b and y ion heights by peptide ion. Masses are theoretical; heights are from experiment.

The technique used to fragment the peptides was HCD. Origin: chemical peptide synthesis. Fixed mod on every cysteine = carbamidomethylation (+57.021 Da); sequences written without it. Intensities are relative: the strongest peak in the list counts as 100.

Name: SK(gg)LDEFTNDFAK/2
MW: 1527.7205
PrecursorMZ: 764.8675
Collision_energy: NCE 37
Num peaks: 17
147.11 43 y(1)
218.15 51 y(2)
330.18 61 b(2)
365.22 78 y(3)
443.26 54 b(3)
480.25 53 y(4)
558.29 8 b(4)
594.29 50 y(5)
687.33 7 b(5)
695.34 72 y(6)
834.40 5 b(6)
842.40 55 y(7)
935.45 3 b(7)
971.45 44 y(8)
1086.47 99 y(9)
1164.52 6 b(9)
1199.56 100 y(10)

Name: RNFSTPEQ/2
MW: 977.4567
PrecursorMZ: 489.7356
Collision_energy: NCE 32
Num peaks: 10
147.08 82 y(1)
271.15 5 b(2)
276.12 4 y(2)
373.17 35 y(3)
418.22 7 b(3)
474.22 3 y(4)
505.25 14 b(4)
606.30 100 b(5)
703.35 2 b(6)
832.39 55 b(7)

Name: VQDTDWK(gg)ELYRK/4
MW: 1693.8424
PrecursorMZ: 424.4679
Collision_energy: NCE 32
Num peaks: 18
147.11 21 y(1)
228.13 29 b(2)
233.64 3 y(3)(2+)
290.18 12 y(4)(2+)
303.21 16 y(2)
343.16 8 b(3)
354.71 6 y(5)(2+)
444.21 9 b(4)
466.28 65 y(3)
475.77 45 y(6)(2+)
559.24 7 b(5)
568.81 38 y(7)(2+)
579.36 62 y(4)
626.33 30 y(8)(2+)
676.85 11 y(9)(2+)
708.40 100 y(5)
734.36 8 y(10)(2+)
950.54 12 y(6)

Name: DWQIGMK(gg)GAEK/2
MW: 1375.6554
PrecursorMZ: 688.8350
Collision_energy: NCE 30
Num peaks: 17
147.11 6 y(1)
276.16 3 y(2)
302.11 41 b(2)
347.19 1 y(3)
404.21 18 y(4)
417.71 3 y(7)(2+)
430.17 40 b(3)
474.25 1 y(8)(2+)
538.28 4 y(9)(2+)
543.26 4 b(4)
600.28 3 b(5)
631.32 4 y(10)(2+)
646.35 16 y(5)
777.39 12 y(6)
834.41 100 y(7)
947.50 61 y(8)
1075.56 17 y(9)

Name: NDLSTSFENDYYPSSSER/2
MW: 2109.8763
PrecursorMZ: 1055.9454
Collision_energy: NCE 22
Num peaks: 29
175.12 2 y(1)
230.08 6 b(2)
304.16 2 y(2)
343.16 13 b(3)
391.19 4 y(3)
430.19 7 b(4)
478.23 3 y(4)
531.24 1 b(5)
565.26 3 y(5)
618.27 2 b(6)
662.31 100 y(6)
765.34 2 b(7)
825.37 25 y(7)
841.35 2 y(14)(2+)
884.87 4 y(15)(2+)
894.38 4 b(8)
941.41 6 y(16)(2+)
988.44 9 y(8)
1008.43 2 b(9)
1103.46 7 y(9)
1123.45 5 b(10)
1217.51 13 y(10)
1286.52 7 b(11)
1346.55 15 y(11)
1449.58 20 b(12)
1493.62 11 y(12)
1580.65 12 y(13)
1681.70 8 y(14)
1768.73 9 y(15)

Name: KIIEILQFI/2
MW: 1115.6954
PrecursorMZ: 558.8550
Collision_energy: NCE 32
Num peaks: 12
132.10 53 y(1)
242.19 5 b(2)
279.17 100 y(2)
355.27 13 b(3)
355.74 9 b(6)(2+)
407.23 5 y(3)
484.31 16 b(4)
520.31 3 y(4)
597.40 87 b(5)
710.48 59 b(6)
838.54 87 b(7)
985.61 24 b(8)

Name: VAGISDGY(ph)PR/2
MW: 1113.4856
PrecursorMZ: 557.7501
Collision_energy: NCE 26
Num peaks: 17
171.11 25 b(2)
228.13 28 b(3)
272.17 6 y(2)
341.22 10 b(4)
387.64 4 y(6)(2+)
428.25 1 b(5)
444.19 3 y(7)(2+)
472.70 5 y(8)(2+)
508.22 10 y(9)(2+)
515.20 1 y(3)
543.28 1 b(6)
572.22 16 y(4)
687.25 17 y(5)
774.28 100 y(6)
887.37 6 y(7)
944.39 39 y(8)
1015.42 9 y(9)